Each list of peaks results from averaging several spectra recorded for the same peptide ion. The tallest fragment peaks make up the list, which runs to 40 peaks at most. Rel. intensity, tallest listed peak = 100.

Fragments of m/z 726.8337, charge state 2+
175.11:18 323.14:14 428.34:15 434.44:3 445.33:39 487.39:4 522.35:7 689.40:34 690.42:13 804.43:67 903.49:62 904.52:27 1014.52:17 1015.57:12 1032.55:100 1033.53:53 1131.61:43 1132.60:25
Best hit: TGYVEVDEDNGVR
Match confidence: almost certain
Modifications: none
Explained intensity: 96%
Stretches of unproven order: T1-Y3, E8-D9, N10-V12
Matched peaks:
175.11 18 y1
323.14 14 unassigned
428.34 15 y4-NH3
434.44 3 unassigned
445.33 39 y4
487.39 4 unassigned
522.35 7 a5
689.40 34 y6
690.42 13 y6 13C
804.43 67 y7
903.49 62 y8
904.52 27 y8 13C
1014.52 17 y9-H2O
1015.57 12 y9-H2O 13C
1032.55 100 y9
1033.53 53 y9 13C
1131.61 43 y10
1132.60 25 y10 13C

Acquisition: The sample was taken from Zea mays. Which fragmentation method? HCD. The fragment scans are low resolution (about ±0.5 m/z).